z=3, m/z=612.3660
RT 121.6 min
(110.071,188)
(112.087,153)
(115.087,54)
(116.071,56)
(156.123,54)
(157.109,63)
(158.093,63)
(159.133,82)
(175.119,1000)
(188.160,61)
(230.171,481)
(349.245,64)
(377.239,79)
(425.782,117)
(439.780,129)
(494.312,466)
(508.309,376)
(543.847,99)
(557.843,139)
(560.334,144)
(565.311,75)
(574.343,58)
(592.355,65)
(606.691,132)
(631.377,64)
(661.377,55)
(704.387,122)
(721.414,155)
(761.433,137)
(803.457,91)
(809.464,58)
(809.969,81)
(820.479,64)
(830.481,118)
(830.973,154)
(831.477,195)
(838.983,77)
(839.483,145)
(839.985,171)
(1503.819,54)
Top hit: [+229.1629]-FK[+229.1629]GSHVFTAARR (confidence 0.99)
PTMs: a TMT 6/10/11-plex tag on the N-terminus and a TMT 6/10/11-plex tag on K2; Theoretical neutral mass: 1834.0732 Da; Precursor error: +1.6 ppm; Matched intensity: 58%; Source protein: Lupus La protein homolog (Ssb, P32067); Organism: Mus musculus; Measured neutral mass: 1834.076 Da; Order taken from the database: K2-S4, T8-R11
Interpreted peaks: 175.119 y1, 230.171 whole tag, 508.309 b5++, 110.071 imm H, 721.414 y6, 112.087 imm R-NH3, 557.843 b6++, 606.691 prec-NH3+++, 439.780 b4++, 704.387 y6-NH3, 803.457 y7-NH3, 377.239 b1, 349.245 a1, 820.479 y7, 631.377 b7++, 158.093 y1-NH3, 157.109 y1-H2O, 574.343 y5

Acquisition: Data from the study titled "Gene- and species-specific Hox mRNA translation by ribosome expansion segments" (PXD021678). Sample species: Mus musculus. Proteolytic enzyme: trypsin. Spectra from LTQ Orbitrap Elite, fragmentation method HCD.